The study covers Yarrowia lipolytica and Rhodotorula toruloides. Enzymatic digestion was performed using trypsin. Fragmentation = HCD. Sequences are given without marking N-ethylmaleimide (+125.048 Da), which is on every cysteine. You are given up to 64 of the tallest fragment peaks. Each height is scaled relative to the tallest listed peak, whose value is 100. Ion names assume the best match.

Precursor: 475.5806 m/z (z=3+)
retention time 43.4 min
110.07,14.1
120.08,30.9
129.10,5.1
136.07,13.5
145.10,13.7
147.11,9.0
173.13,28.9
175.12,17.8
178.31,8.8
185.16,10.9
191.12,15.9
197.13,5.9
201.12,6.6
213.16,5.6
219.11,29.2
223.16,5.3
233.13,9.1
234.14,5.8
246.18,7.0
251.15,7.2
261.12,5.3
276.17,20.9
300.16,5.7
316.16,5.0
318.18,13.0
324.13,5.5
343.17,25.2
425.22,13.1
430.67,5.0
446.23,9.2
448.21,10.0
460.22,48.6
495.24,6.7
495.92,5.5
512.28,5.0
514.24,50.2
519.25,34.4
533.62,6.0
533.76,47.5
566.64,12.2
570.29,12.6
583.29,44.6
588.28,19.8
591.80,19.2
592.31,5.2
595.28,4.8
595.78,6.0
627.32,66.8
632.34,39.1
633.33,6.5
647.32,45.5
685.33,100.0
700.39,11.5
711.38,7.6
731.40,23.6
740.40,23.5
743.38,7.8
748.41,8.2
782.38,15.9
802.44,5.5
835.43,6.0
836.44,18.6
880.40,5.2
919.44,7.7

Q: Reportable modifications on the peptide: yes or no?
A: No, nothing to report.

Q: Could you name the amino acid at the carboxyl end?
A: R (arginine).

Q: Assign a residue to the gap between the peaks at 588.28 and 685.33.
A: Gap 97.05: proline (P), residue mass 97.05.

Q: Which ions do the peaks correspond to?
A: Y immonium 136.07, y1 175.12, y5²⁺ 343.17, y3 425.22, b4 514.24, y4 588.28, b5 627.32, y5 685.33, b6 740.40

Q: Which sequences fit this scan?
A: NRQDILPYYSR
Confidence: 0.99
Probable co-eluting peptide: FAVIAGDTR (2+), giving b2 219.11, y2 276.17, b3 318.18, y4 448.21, y5 519.25, y6 632.34, y7 731.40, y8 802.44